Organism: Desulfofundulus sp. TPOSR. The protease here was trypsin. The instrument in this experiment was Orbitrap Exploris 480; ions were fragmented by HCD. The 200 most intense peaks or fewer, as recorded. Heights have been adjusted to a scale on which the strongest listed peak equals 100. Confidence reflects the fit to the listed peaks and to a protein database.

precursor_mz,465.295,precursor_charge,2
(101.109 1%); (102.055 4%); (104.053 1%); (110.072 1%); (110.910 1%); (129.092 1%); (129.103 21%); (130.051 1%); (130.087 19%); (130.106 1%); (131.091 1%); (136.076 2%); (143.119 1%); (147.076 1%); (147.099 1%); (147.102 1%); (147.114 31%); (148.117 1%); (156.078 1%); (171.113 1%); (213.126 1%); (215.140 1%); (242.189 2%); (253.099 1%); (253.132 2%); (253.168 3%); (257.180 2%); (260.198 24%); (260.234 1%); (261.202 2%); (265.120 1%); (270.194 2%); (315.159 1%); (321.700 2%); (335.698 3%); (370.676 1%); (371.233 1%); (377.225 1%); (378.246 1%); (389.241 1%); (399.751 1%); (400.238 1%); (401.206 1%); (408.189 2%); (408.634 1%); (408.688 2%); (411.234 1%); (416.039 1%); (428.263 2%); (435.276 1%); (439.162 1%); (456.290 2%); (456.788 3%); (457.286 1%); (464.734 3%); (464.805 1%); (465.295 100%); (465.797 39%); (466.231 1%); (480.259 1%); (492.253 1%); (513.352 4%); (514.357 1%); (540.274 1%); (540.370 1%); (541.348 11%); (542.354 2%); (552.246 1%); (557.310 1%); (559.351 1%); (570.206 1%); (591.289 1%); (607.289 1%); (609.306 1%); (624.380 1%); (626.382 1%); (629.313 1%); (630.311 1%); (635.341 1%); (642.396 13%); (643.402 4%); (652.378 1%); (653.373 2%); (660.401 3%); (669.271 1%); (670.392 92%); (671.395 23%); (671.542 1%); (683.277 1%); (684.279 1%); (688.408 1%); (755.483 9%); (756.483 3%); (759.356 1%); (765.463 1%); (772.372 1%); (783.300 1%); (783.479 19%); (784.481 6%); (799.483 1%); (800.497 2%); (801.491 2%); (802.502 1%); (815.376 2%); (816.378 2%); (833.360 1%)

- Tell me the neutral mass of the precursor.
  It is 928.575 Da, since (m/z − 1.00728) × 2 gives that value.

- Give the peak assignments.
  465.295 precursor 2+; 670.392 b6; 465.797 precursor 2+ 13C; 147.114 y1; 260.198 y2; 671.395 b6 13C; 129.103 y1-H2O; 783.479 b7; 130.087 y1-NH3; 642.396 a6; 541.348 b5; 755.483 a7; 784.481 b7 13C; 102.055 imm E; 643.402 a6 13C; 513.352 a5; 756.483 a7 13C; 660.401 y6; 253.168 b2-NH3; 335.698 b6 2+; 456.788 precursor-H2O 2+ 13C; 456.290 precursor-H2O 2+; 242.189 y2-H2O; 321.700 y6-H2O 2+; 428.263 b4; 542.354 b5 13C; 261.202 y2 13C; 270.194 b2; 371.233 y3-H2O; 457.286 precursor-H2O 2+ 13C2; 401.206 TGIE internal; 389.241 y3; 652.378 b6-H2O; 131.091 y1-NH3 13C; 148.117 y1 13C; 143.119 GI-CO internal; 765.463 b7-H2O; 101.109 imm K; 411.234 b4-NH3; 130.106 y1-H2O 13C; 171.113 GI internal; 514.357 a5 13C; 399.751 y7-H2O 2+; 559.351 y5; 400.238 y7-NH3 2+

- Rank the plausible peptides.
  LRTGIEIK (99%)